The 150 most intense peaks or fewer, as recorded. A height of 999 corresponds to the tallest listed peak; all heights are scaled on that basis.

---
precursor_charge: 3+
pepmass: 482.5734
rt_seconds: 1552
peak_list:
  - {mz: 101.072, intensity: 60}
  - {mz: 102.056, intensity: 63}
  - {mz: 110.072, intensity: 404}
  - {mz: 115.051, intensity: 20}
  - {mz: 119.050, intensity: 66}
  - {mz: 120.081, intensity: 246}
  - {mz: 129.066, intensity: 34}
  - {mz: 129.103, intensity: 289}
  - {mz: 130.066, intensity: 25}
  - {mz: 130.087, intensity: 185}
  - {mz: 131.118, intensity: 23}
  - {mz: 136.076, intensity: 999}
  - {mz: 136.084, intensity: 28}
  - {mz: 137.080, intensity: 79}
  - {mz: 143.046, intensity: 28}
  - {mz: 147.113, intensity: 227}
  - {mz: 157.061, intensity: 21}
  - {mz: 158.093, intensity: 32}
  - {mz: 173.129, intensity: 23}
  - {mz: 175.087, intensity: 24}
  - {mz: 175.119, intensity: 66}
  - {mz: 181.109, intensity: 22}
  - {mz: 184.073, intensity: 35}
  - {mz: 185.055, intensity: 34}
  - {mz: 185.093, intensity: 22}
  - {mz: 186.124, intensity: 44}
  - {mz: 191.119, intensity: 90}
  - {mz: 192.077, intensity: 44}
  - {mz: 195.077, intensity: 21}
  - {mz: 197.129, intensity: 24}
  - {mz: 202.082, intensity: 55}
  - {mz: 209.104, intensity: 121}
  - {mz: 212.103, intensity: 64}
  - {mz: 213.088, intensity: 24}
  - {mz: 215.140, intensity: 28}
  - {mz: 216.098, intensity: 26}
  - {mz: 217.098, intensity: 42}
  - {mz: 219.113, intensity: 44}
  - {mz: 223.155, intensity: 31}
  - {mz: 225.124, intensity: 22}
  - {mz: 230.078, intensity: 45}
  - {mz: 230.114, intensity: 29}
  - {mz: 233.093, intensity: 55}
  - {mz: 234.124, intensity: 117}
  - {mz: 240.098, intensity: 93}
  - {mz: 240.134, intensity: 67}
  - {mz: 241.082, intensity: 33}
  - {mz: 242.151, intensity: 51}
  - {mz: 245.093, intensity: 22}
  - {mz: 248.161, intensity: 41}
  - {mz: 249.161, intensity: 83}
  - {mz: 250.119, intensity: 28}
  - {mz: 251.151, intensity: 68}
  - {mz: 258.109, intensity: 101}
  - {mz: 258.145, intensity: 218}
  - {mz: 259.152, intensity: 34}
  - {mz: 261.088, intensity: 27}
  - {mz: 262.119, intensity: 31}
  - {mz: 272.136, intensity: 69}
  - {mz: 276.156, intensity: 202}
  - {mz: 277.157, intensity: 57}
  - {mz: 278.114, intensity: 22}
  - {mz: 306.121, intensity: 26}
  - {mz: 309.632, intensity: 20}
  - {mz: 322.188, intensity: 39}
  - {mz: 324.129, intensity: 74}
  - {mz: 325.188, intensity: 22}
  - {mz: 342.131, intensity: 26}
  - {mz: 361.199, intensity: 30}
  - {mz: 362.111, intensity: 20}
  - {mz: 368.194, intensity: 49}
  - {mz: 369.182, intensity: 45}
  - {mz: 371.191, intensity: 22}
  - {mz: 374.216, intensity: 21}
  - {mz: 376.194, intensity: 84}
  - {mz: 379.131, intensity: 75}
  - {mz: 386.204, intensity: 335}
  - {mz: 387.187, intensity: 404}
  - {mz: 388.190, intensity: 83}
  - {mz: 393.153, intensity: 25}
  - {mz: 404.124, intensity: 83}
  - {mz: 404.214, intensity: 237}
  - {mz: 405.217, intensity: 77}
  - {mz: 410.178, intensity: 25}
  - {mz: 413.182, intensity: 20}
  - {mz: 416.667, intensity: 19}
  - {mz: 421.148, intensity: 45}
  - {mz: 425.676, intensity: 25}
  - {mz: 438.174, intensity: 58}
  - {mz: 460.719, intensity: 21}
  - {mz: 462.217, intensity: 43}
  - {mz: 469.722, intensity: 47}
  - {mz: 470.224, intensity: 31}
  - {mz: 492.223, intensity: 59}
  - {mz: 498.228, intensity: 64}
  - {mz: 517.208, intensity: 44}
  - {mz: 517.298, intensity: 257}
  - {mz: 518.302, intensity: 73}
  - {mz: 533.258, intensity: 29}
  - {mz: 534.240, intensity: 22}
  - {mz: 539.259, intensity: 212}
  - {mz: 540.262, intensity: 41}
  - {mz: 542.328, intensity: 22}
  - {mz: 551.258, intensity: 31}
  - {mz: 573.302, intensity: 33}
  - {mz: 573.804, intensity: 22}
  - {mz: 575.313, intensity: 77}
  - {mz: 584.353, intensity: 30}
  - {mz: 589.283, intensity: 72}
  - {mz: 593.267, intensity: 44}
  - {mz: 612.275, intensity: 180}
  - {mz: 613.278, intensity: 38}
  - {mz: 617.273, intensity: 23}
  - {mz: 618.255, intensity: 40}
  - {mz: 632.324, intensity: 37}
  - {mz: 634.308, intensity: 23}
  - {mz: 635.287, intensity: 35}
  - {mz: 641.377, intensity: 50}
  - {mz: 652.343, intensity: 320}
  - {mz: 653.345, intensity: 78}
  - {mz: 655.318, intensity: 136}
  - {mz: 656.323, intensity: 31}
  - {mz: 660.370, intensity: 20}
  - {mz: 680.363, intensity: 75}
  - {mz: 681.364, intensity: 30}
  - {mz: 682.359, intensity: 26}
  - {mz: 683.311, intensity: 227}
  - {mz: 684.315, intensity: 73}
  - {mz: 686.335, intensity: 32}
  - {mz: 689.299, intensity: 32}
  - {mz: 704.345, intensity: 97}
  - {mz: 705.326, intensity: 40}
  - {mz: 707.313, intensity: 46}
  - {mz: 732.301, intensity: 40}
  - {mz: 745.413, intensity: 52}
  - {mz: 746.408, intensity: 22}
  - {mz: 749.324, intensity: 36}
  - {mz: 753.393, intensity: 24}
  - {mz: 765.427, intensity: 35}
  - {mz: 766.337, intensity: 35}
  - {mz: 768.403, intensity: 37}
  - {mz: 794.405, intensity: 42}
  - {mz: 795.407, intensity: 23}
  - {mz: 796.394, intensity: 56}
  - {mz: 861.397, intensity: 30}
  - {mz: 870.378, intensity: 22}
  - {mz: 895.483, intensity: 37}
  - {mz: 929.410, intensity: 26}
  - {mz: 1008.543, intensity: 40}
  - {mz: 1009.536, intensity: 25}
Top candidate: NDAHLTNYIQEK
Chance of being right: 99%
Close rivals: nothing close
Elemental formula: C62H96N18O22 | Intensity explained: 53% | Observed mass: 1444.698 Da
Labelled peaks: 101.07 -> Q immonium; 102.06 -> E immonium; 110.07 -> H immonium; 129.10 -> y1-H2O; 130.09 -> y1-NH3; 136.08 -> Y immonium; 137.08 -> Y immonium M+1; 147.11 -> y1; 181.11 -> int(AH-CO); 197.13 -> int(LT-H2O); 202.08 -> a2; 209.10 -> int(AH); 215.14 -> int(LT); 216.10 -> int(TN); 223.16 -> int(HL-CO); 230.08 -> b2; 230.11 -> int(QE-CO); 240.10 -> int(QE-H2O); 242.15 -> int(IQ); 249.16 -> int(YI-CO); 250.12 -> int(NY-CO); 251.15 -> int(HL); 258.11 -> int(QE); 258.15 -> y2-H2O; 259.15 -> y4 2+; 276.16 -> y2; 277.16 -> int(YI); 278.11 -> int(NY); 322.19 -> int(AHL); 324.13 -> int(DAH); 371.19 -> int(IQE); 386.20 -> y3-H2O; 387.19 -> y3-NH3; 388.19 -> y3-NH3 M+1; 404.21 -> y3; 405.22 -> int(YIQ); 410.18 -> a4; 421.15 -> b4-NH3; 438.17 -> b4; 517.30 -> y4; 518.30 -> y4 M+1; 551.26 -> b5; 573.30 -> y9 2+; 573.80 -> y9 2+ M+1; 680.36 -> y5; 681.36 -> y5 M+1; 749.32 -> b7-NH3; 794.41 -> y6; 795.41 -> y6 M+1; 929.41 -> b8; 1008.54 -> y8

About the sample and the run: Proteolytic enzyme: trypsin. How were the ions fragmented? By HCD.